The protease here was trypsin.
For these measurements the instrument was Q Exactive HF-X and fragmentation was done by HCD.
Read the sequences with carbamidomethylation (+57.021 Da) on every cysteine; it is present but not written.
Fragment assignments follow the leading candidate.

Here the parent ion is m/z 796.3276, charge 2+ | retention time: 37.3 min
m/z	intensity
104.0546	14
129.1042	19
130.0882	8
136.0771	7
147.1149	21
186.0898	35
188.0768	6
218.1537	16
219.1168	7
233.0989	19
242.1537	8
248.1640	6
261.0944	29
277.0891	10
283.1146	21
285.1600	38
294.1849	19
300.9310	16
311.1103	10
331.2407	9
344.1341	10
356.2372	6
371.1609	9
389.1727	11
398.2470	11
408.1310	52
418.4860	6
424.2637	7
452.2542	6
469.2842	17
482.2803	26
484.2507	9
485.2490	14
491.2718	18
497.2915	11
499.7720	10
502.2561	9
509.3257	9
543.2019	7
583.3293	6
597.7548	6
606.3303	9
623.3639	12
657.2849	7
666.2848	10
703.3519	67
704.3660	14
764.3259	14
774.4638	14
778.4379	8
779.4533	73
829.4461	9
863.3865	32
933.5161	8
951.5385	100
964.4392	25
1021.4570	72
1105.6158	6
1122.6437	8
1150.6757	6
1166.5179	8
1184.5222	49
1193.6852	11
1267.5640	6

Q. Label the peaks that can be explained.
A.
- imm M, 104.0546
- y1-H2O, 129.1042
- y1-NH3, 130.0882
- imm Y, 136.0771
- y1, 147.1149
- y2, 218.1537
- a2, 233.0989
- b2, 261.0944
- y3, 331.2407
- b3-CH4SO, 344.1341
- b3, 408.1310
- y4, 491.2718
- y11-H2O^2, 657.2849
- y11^2, 666.2848
- y6, 703.3519
- precursor-CH4SO^2, 764.3259
- y7, 863.3865
- y8, 964.4392
- y9, 1021.4570
- y10-H2O, 1166.5179
- y10, 1184.5222
- y11-CH4SO, 1267.5640

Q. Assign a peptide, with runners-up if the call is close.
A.
* MEM[+15.9949]YGTCPDCLAK (0.98)

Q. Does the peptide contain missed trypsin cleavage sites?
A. No missed sites.

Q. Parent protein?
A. Fur family transcriptional regulator (RAK27_08055, A0AAW9JSL5, Carnobacterium maltaromaticum), residues 130 to 142.